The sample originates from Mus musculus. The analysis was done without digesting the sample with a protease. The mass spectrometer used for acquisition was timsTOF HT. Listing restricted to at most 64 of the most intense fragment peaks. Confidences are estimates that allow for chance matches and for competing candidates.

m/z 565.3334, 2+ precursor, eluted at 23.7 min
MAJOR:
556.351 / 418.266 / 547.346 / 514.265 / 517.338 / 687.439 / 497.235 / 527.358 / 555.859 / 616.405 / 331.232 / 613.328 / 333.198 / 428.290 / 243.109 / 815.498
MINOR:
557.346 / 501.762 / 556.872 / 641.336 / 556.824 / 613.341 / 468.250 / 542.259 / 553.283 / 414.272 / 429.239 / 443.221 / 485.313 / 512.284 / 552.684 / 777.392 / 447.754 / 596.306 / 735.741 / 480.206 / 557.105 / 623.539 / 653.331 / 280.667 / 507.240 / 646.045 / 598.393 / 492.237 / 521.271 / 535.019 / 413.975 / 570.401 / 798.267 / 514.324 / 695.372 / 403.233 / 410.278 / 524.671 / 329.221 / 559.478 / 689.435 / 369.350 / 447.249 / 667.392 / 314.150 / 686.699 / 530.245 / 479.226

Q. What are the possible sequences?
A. SLNQAVVSKLA
P(correct): 99%
Could also be: none close

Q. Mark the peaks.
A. 331.232 [y3]; 418.266 [y4]; 517.338 [y5]; 616.405 [y6]; 687.439 [y7]; 815.498 [y8]; 443.221 [b4]; 514.265 [b5]; 613.328 [b6]; 598.393 [y6-H2O]; 497.235 [b5-NH3]; 596.306 [b6-NH3]; 695.372 [b7-NH3]; 556.824 [parent-NH3(2+)]; 329.221 [internal SKL]; 414.272 [internal VVSK]

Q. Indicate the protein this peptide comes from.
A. COP9 signalosome complex subunit 2 (Cops2, P61202), residues 433 to 443.

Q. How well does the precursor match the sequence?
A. +1.7 ppm, based on a calculated m/z of 565.3324.